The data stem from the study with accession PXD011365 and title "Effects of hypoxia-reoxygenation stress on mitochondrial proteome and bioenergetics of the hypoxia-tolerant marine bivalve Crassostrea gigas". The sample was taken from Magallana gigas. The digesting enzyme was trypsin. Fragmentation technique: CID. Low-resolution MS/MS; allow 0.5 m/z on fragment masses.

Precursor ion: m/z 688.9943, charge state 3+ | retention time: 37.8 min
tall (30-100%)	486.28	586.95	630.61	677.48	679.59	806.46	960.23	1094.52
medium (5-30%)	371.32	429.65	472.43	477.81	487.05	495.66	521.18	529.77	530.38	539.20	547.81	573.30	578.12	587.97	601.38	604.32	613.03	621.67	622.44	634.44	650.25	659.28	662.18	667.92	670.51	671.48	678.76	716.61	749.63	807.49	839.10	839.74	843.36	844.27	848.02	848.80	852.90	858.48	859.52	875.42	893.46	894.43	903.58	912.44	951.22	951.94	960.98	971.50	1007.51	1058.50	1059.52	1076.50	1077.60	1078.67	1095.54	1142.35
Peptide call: KNQPNM(ox)EISNSGDSWTIK (99%)
Modifications: oxidation on M6
Error: +1.4 ppm
Cleavages seen: 10 of 17
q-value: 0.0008
Order taken from the database: K1-Q3, P4-E7, G12-D13, S14-W15
Annotated peaks: b3 371.32, b8++ 486.28, b9++ 529.77, y10++ 547.81, b10++ 586.95, y11++ 604.32, b11++ 630.61, y5 634.44, b13++ 716.61, y7 806.46, y7 M+1 807.49, y15-H2O++ 839.10, y15++ 848.02, b15++ 852.90, b7 858.48, b7 M+1 859.52, y8-H2O 875.42, y8 893.46, y8 M+1 894.43, b16++ 903.58, b17++ 960.23, b8 971.50, y9 1007.51, b9 1058.50, b9 M+1 1059.52, y10 1094.52, y10 M+1 1095.54